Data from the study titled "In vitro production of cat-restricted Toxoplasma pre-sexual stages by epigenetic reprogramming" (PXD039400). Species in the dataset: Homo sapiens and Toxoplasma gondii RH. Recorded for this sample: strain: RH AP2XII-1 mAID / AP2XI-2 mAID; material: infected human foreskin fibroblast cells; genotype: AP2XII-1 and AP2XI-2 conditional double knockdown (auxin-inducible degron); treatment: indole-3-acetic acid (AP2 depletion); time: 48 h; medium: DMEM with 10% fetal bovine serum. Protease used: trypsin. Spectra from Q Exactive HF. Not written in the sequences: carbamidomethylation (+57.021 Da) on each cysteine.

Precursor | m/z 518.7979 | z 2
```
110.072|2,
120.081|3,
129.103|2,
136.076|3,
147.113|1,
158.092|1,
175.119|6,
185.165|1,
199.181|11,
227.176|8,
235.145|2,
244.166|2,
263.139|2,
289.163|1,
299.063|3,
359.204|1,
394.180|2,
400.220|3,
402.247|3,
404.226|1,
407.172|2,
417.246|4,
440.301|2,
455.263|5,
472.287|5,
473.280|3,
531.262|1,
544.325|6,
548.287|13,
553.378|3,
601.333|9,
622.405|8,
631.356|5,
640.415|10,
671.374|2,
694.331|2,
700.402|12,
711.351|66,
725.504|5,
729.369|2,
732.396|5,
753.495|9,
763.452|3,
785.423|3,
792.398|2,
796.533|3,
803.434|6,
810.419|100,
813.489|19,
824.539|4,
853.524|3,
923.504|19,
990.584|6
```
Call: LLVYMLER
Match confidence: firm
Modified residues: none
Intensity explained: 60%
Protein: CRAL/TRIO domain-containing protein (BN1205_005570, B6KGQ8)
Fragment annotation:
```
110.072|2 [?],
120.081|3 [?],
129.103|2 [?],
136.076|3 [imm Y],
147.113|1 [?],
158.092|1 [y1-NH3],
175.119|6 [y1],
185.165|1 [?],
199.181|11 [a2],
227.176|8 [b2],
235.145|2 [int. VY-CO],
244.166|2 [?],
263.139|2 [int. VY],
289.163|1 [?],
299.063|3 [?],
359.204|1 [?],
394.180|2 [int. VYM],
400.220|3 [y3-NH3],
402.247|3 [?],
404.226|1 [?],
407.172|2 [?],
417.246|4 [y3],
440.301|2 [?],
455.263|5 [?],
472.287|5 [?],
473.280|3 [?],
531.262|1 [y4-NH3],
544.325|6 [?],
548.287|13 [y4],
553.378|3 [?],
601.333|9 [?],
622.405|8 [?],
631.356|5 [?],
640.415|10 [?],
671.374|2 [?],
694.331|2 [y5-NH3],
700.402|12 [?],
711.351|66 [y5],
725.504|5 [?],
729.369|2 [?],
732.396|5 [?],
753.495|9 [?],
763.452|3 [?],
785.423|3 [?],
792.398|2 [?],
796.533|3 [?],
803.434|6 [?],
810.419|100 [y6],
813.489|19 [?],
824.539|4 [?],
853.524|3 [?],
923.504|19 [y7],
990.584|6 [?]
```